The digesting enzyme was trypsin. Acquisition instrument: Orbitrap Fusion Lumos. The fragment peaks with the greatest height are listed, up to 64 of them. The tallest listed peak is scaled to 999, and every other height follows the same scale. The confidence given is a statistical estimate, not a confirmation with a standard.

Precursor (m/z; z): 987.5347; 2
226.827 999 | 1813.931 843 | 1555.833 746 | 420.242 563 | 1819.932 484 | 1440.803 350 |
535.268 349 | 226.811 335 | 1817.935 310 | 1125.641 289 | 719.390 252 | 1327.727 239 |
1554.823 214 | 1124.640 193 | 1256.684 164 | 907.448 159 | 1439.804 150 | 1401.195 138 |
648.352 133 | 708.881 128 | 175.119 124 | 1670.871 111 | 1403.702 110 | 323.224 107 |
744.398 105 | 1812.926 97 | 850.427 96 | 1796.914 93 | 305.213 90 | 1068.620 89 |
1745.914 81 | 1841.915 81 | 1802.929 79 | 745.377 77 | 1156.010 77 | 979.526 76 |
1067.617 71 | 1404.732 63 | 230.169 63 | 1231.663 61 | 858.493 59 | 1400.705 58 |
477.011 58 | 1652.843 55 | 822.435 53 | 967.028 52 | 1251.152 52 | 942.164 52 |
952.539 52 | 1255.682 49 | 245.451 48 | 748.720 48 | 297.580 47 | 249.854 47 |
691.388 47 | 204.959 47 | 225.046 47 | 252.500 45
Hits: {"(+304.21)-DDIAMGPLINAAALER": "99%"}
Elemental formula: C79[13C]7H145N21[15N]2O27S | Cleavages seen: 8 of 15 | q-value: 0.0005 | Neutral mass: 1973.055 Da | Order not fixed by the main ion series: P7-I9, N10-E15
Ions assigned:
226.827 999 "?" | 1813.931 843 "?" | 1555.833 746 "?" | 420.242 563 "b1" | 1819.932 484 "?" | 1440.803 350 "?" |
535.268 349 "b2" | 226.811 335 "?" | 1817.935 310 "?" | 1125.641 289 "?" | 719.390 252 "b4" | 1327.727 239 "?" |
1554.823 214 "y15" | 1124.640 193 "y11" | 1256.684 164 "?" | 907.448 159 "b6" | 1439.804 150 "y14" | 1401.195 138 "?" |
648.352 133 "b3" | 708.881 128 "?" | 175.119 124 "y1" | 1670.871 111 "?" | 1403.702 110 "?" | 323.224 107 "?" |
744.398 105 "y7" | 1812.926 97 "?" | 850.427 96 "b5" | 1796.914 93 "?" | 305.213 90 "cleaved tag" | 1068.620 89 "y10 isotope" |
1745.914 81 "?" | 1841.915 81 "?" | 1802.929 79 "?" | 745.377 77 "?" | 1156.010 77 "?" | 979.526 76 "?" |
1067.617 71 "y10" | 1404.732 63 "?" | 230.169 63 "?" | 1231.663 61 "?" | 858.493 59 "?" | 1400.705 58 "?" |
477.011 58 "?" | 1652.843 55 "?" | 822.435 53 "a5" | 967.028 52 "?" | 1251.152 52 "?" | 942.164 52 "?" |
952.539 52 "?" | 1255.682 49 "y12" | 245.451 48 "?" | 748.720 48 "?" | 297.580 47 "?" | 249.854 47 "?" |
691.388 47 "?" | 204.959 47 "?" | 225.046 47 "?" | 252.500 45 "?"